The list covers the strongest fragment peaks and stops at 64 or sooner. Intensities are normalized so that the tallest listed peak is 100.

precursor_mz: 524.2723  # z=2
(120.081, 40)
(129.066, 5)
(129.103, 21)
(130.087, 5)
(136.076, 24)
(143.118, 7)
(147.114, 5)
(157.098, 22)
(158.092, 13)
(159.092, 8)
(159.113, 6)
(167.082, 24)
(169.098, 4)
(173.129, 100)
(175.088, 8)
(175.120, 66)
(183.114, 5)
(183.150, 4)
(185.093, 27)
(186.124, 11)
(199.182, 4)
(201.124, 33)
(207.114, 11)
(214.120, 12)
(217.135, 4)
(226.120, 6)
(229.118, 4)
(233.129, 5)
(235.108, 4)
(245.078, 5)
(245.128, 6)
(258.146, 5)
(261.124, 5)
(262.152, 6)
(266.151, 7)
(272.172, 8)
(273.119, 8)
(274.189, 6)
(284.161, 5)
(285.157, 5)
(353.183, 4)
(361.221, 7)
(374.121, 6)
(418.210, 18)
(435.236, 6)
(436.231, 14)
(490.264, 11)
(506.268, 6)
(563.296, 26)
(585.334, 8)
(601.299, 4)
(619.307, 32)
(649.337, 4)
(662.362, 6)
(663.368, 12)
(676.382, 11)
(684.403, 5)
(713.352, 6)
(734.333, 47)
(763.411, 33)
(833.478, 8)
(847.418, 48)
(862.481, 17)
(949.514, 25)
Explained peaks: y1 +R 175.120; y2 +S 262.152; y3 +V 361.221; y4 +E 490.264; y5 +E 619.307; y6 +D 734.333; y7 +L 847.418; b2 +SL 201.124; y1-NH3 158.092; y2-NH3 245.128; y5-H2O 601.299; b2-H2O 183.114; a2 173.129; int. LD 229.118; int. DE 245.078; int. DEE 374.121
Peptide call: SLLDEEVSR
Est. probability: 99%
Modifications: none
Formula: C43H74N12O18
Precursor mass error: +5.4 ppm
Backbone bonds with an ion: 7 of 8
Protein: 7SK snRNA methylphosphate capping enzyme (MEPCE, Q7L2J0)
Residues: 199-207
Species: Homo sapiens
Observed mass: 1046.530 Da
Order not fixed by the main ion series: S1-L2

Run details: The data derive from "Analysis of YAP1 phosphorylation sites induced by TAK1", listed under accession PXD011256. Source species: Homo sapiens. Sample details: strain: HEK293T; material: cells; genotype: Flag-YAP with HA-TAK1 overexpression; extract: anti-Flag immunoprecipitate (YAP). Digestion of the proteins employed trypsin. Precursors were fragmented using HCD; instrument: LTQ Orbitrap Elite.